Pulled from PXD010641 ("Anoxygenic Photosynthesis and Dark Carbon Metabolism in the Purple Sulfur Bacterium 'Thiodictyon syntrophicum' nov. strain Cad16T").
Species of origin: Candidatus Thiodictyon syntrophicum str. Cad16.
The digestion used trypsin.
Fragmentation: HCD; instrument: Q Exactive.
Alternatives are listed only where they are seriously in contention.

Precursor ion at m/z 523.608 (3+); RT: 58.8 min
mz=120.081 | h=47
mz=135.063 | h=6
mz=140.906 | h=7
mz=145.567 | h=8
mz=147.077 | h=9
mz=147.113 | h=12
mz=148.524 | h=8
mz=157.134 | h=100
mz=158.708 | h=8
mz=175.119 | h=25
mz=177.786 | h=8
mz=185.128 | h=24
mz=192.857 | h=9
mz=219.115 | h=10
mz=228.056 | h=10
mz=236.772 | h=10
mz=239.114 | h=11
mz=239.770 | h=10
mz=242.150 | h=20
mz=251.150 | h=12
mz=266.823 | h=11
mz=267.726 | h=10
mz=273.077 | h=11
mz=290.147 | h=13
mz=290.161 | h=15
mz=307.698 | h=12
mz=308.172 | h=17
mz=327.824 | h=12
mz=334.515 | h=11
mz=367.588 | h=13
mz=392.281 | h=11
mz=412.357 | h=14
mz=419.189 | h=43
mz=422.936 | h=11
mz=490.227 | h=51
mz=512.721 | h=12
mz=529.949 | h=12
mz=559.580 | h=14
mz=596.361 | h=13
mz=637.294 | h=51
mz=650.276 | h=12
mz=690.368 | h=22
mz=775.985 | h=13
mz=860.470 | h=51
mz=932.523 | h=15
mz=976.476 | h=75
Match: AIGLHTPEIFAEDR
ID confidence: 0.99
Modifications: none | Molecular formula: C70H109N19O22 | Backbone bonds with an ion: 8 of 13 | From protein: Aminoglycoside phosphotransferase (THSYN_05105, A0A2K8U480) | Taxon: Candidatus Thiodictyon | Residues the ladder does not order: A1-I2, L4-T6, P7-I9
Assigned peaks:
imm(F) 120.081
a2 157.134
y1 175.119
b2 185.128
internal-FA 219.115
internal-HT 239.114
b3 242.150
internal-LH 251.150
y2 290.147
internal-GLH 308.172
y3 419.189
y4 490.227
y5 637.294
b9 932.523
y8 976.476